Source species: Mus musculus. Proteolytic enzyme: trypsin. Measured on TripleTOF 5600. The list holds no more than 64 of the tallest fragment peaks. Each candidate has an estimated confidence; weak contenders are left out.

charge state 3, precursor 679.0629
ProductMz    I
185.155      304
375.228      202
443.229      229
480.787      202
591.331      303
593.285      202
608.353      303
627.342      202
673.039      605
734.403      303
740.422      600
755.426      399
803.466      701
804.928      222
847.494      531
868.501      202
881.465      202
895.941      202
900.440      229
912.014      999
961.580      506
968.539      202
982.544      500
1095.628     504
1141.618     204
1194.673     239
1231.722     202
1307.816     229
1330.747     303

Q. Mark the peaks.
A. y5 = 608.353, y6 +F = 755.426, y7 +L = 868.501, y9 +GG = 982.544, y10 +L = 1095.628, y14²⁺ = 740.422, y15²⁺ +E = 804.928, y17²⁺ +TL = 912.014, y18²⁺ +L = 968.539, y5-NH3 = 591.331

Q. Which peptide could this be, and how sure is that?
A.
1) VLTLEGDLVLGGLFPVHQK: 0.99

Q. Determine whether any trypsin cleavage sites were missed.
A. Missed sites: 0.